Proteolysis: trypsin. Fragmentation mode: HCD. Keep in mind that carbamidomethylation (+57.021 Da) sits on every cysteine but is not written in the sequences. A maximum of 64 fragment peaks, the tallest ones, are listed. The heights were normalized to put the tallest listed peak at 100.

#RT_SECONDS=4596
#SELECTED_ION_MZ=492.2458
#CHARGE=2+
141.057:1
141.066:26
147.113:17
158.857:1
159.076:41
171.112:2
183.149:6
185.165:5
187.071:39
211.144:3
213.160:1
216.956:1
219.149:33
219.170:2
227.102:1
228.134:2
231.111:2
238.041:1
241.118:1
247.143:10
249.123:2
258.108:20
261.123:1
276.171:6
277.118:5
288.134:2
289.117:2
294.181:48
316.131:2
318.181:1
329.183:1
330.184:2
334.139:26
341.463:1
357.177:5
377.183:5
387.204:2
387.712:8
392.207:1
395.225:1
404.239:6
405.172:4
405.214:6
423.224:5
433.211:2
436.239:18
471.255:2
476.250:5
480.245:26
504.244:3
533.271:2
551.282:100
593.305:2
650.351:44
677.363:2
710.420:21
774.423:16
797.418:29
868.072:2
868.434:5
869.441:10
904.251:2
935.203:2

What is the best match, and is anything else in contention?
  GEFVAGEFK (prob. 99%)

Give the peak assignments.
y(5)+ at 551.282, y(2)+ at 294.181, y(6)+ at 650.351, a(2)+ at 159.076, b(2)+ at 187.071, internal FV-CO at 219.149, y(7)+ at 797.418, b(3)+ at 334.139, y(4)+ at 480.245, internal AGE at 258.108, y(1)+ at 147.113, internal FV at 247.143, y(2)-H2O+ at 276.171, y(3)-H2O+ at 405.214, a(5)+ at 476.250, internal EF at 277.118, y(3)+ at 423.224, internal VAGE at 357.177, b(5)+ at 504.244, internal VAG at 228.134, internal EF-CO at 249.123, internal VA at 171.112, b(3)-H2O+ at 316.131, b(4)+ at 433.211, y(5)-H2O+ at 533.271, internal FVA at 318.181

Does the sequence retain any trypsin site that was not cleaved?
None present.

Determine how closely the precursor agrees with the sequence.
The theoretical m/z is 492.2453, which gives an error of +1.1 ppm.